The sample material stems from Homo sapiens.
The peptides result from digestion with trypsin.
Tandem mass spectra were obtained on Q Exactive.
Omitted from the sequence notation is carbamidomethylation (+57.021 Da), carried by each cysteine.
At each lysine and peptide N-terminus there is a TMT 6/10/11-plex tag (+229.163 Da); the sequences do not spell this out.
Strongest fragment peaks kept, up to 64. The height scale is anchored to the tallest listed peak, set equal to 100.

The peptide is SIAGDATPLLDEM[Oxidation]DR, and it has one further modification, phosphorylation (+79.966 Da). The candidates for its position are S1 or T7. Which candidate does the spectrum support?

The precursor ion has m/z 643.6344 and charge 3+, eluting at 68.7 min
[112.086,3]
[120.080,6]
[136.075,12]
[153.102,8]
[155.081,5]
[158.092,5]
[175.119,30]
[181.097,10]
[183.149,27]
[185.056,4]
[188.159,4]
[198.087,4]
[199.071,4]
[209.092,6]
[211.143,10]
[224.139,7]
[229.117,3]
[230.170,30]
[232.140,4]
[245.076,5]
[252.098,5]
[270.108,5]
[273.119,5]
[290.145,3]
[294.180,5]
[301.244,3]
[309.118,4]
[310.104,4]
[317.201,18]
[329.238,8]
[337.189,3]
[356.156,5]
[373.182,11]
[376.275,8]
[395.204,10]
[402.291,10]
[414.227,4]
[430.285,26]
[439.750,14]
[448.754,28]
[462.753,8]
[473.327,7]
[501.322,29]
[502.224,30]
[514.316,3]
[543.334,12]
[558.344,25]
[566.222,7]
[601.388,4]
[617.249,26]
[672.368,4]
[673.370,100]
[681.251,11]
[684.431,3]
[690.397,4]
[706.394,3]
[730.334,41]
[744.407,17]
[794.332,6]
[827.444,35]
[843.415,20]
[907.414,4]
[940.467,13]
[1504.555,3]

T7, not S1, is consistent with b2 at 430.285, b3 at 501.322 and b5 at 673.370. The site is T7, that is, SIAGDAT[Phospho]PLLDEM[Oxidation]DR.

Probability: 0.99
Peak labels:
112.086,imm R-NH3
158.092,y1-NH3
175.119,y1
183.149,int(PL-CO)
211.143,int(PL)
229.117,int(LD)
230.170,cleaved tag
245.076,int(DE)
273.119,y2-NH3
290.145,y2
317.201,b1
373.182,y3-CH4SO
402.291,a2
430.285,b2
473.327,a3
501.322,b3
502.224,y4-CH4SO
558.344,b4
566.222,y4
617.249,y5-CH4SO
673.370,b5
681.251,y5
730.334,y6-CH4SO
744.407,b6
794.332,y6
827.444,b7-H3PO4
843.415,y7-CH4SO
907.414,y7
940.467,y8-CH4SO